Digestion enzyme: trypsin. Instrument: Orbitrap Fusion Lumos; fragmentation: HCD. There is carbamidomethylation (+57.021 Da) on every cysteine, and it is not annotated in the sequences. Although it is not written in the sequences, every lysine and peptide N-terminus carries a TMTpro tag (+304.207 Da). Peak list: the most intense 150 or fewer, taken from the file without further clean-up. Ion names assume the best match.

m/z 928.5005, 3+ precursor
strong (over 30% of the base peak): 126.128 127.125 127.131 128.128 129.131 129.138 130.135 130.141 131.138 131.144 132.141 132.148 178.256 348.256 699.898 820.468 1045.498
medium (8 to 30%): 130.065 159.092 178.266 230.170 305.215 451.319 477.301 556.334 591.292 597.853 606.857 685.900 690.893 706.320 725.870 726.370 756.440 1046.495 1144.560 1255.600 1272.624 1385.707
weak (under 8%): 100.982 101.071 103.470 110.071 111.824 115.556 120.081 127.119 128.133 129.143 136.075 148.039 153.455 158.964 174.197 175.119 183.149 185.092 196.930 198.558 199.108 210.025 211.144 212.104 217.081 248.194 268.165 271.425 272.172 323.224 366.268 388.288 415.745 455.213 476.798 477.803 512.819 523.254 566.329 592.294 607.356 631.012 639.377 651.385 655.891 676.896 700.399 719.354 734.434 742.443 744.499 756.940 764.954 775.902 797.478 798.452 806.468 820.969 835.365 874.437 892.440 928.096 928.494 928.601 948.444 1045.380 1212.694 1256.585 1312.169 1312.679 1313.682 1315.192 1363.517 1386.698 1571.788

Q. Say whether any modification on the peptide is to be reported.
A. No.

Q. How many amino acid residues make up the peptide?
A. The peptide is 19 residues long.

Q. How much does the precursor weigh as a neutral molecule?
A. By the relation M = (m/z − 1.00728) × 3, M is 2782.480 Da.

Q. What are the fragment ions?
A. 175.119 (y(1) +R) | 272.172 (y(2) +P) | 591.292 (y(5) +TMS) | 706.320 (y(6) +D) | 835.365 (y(7) +E) | 948.444 (y(8) +L) | 1045.498 (y(9) +P) | 523.254 (y(9)++) | 1144.560 (y(10) +V) | 1272.624 (y(11) +Q) | 1385.707 (y(12) +I) | 1571.788 (y(13) +W) | 477.301 (b(3)++ +TKD) | 512.819 (b(4)++ +A) | 556.334 (b(5)++ +S) | 606.857 (b(6)++ +T) | 699.898 (b(7)++ +W) | 756.440 (b(8)++ +I) | 820.468 (b(9)++ +Q) | 1255.600 (y(11)-NH3) | 597.853 (b(6)-H2O++) | 690.893 (b(7)-H2O++) | 183.149 (internal-PL-CO) | 185.092 (internal-SP) | 211.144 (internal-PL) | 217.081 (internal-DT) | 455.213 (internal-PLED) | 101.071 (Imm-Q) | 159.092 (Imm-W) | 305.215 (intact tag) | 126.128 (reporter) | 127.119 (reporter) | 127.125 (reporter) | 127.131 (reporter) | 128.128 (reporter) | 128.133 (reporter) | 129.131 (reporter) | 129.138 (reporter) | 129.143 (reporter) | 130.135 (reporter) | 130.141 (reporter) | 131.138 (reporter) | 131.144 (reporter) | 132.141 (reporter) | 132.148 (reporter) | 477.803 (b(3)++ iso1) | 592.294 (y(5) iso1) | 607.356 (b(6)++ iso1) | 700.399 (b(7)++ iso1) | 756.940 (b(8)++ iso1) | 820.969 (b(9)++ iso1) | 1046.495 (y(9) iso1)

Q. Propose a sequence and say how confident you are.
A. TKDASTWIQVPLEDTMSPR 0.99

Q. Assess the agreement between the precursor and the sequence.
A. The theoretical value, m/z 928.5013, yields a relative error of -0.9 ppm.

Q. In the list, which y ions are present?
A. y1, y2, y5, y6, y7, y8, y9, y10, y11, y12 and y13.

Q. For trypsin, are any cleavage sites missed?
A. Uncut after K2; total 1.